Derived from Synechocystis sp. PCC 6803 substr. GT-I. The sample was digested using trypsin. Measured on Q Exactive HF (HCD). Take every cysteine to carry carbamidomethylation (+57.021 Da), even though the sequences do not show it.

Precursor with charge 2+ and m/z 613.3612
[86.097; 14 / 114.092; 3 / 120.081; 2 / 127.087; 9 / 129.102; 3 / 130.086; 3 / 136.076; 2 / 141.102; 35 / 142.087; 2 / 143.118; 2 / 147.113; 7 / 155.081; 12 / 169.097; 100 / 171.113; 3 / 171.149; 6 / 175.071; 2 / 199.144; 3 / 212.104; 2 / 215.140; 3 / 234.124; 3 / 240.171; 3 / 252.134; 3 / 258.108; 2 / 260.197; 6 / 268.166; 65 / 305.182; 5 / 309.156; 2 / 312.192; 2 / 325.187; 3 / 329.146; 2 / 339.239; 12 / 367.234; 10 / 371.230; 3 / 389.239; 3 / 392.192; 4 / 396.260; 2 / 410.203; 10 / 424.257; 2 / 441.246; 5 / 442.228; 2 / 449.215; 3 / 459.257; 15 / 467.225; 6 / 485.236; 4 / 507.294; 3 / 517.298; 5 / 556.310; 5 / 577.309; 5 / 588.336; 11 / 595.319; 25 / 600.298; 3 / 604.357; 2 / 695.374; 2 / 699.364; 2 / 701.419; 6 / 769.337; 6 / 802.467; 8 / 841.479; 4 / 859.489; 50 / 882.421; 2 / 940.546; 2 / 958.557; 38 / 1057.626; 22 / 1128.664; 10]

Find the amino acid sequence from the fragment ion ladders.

Since the precursor at m/z 613.3612 has charge 2+, its neutral mass is 1224.708 Da.

y ions, from the C-terminus, starting at water plus a proton (19.018):
y1 147.113: +128.095 = K
y2 260.197: +113.084 = L/I
y3 389.239: +129.042 = E
y4 517.298: +128.059 = Q
y5 588.336: +71.038 = A
y6 701.419: +113.083 = L/I
y7 802.467: +101.048 = T
y8 859.489: +57.022 = G
y9 958.557: +99.068 = V
y10 1057.626: +99.069 = V
y11 1128.664: +71.038 = A
Interval from the last y ion to the full peptide (MH+): 97.05 = P

b-ion series, N-terminus onward, starting at 1.007 (a proton):
b2 169.097: +168.090 = tentatively A + P, order unknown
b3 268.166: +99.069 = V
b4 367.234: +99.068 = V
b5 424.257: +57.023 = G

Match: PAVVGTIAQEIK, calculated mass 1224.708 Da. Caveat: nothing in these steps tells L from I.

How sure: near certain, 99%
What each peak is: imm. L/I = 86.097, y(1)-H2O+ = 129.102, y(1)-NH3+ = 130.086, a(2)+ = 141.102, int. AV-CO = 143.118, y(1)+ = 147.113, b(2)+ = 169.097, int. AV = 171.113, int. VV-CO = 171.149, int. VV = 199.144, int. TI = 215.140, a(3)+ = 240.171, int. QE = 258.108, y(2)+ = 260.197, b(3)+ = 268.166, int. AQE = 329.146, a(4)+ = 339.239, b(4)+ = 367.234, y(3)-H2O+ = 371.230, y(3)+ = 389.239, a(5)+ = 396.260, b(5)+ = 424.257, int. IAQE = 442.228, b(6)-H2O+ = 507.294, y(4)+ = 517.298, y(5)+ = 588.336, parent-H2O++ = 604.357, y(6)+ = 701.419, y(7)+ = 802.467, y(8)-H2O+ = 841.479, y(8)+ = 859.489, y(9)-H2O+ = 940.546, y(9)+ = 958.557, y(10)+ = 1057.626, y(11)+ = 1128.664